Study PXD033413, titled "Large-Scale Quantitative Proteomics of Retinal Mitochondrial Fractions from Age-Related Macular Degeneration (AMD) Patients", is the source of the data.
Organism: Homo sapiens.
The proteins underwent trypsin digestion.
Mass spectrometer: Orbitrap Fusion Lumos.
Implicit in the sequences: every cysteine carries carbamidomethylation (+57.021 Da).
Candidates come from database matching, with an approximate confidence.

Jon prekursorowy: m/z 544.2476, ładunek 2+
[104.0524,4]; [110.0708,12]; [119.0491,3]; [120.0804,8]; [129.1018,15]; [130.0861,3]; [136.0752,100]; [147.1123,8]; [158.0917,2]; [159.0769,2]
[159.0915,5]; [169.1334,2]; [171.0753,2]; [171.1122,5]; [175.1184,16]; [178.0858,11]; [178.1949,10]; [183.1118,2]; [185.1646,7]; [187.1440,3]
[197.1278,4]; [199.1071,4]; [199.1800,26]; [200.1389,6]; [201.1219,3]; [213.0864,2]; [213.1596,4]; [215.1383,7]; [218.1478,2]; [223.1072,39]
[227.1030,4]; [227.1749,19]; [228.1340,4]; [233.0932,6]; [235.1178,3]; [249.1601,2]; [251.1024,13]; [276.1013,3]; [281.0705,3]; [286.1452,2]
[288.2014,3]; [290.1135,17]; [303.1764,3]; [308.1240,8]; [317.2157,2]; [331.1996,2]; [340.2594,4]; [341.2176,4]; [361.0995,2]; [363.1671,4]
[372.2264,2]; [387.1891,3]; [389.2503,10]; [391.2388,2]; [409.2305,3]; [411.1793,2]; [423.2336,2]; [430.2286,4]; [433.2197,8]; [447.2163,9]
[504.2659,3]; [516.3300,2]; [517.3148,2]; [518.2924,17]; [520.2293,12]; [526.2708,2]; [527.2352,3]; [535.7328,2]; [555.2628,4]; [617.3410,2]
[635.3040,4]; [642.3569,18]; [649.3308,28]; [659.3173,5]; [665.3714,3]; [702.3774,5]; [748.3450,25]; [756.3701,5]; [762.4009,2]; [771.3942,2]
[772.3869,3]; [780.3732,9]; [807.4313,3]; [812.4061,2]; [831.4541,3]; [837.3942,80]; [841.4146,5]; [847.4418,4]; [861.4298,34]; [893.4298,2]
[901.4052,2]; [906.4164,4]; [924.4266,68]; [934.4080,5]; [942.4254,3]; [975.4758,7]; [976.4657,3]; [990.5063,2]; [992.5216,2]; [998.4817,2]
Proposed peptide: YSGMMETIR (confidence 99%)
PTMs: none
Monoisotopic mass: 1086.4838 Da
Precursor mass error: -2.9 ppm
Cleavages seen: 8 of 8
Protein: Unconventional myosin-VIIa (MYO7A, Q13402)
Observed mass: 1086.481 Da
Order taken from the database: none
Peaks accounted for: immonium M (104.0524); immonium Y (136.0752); y1-NH3 (158.0917); y1 (175.1184); TI-CO internal (187.1440); TI-H2O internal (197.1278); TI internal (215.1383); a2 (223.1072); b2-H2O (233.0932); b2 (251.1024); SGM internal (276.1013); y2 (288.2014); b3-H2O (290.1135); b3 (308.1240); y3-NH3 (372.2264); y3 (389.2503); y4 (518.2924); precursor-NH3^2+ (535.7328); y5 (649.3308); y6 (780.3732); y7 (837.3942); y8-H2O (906.4164); y8 (924.4266)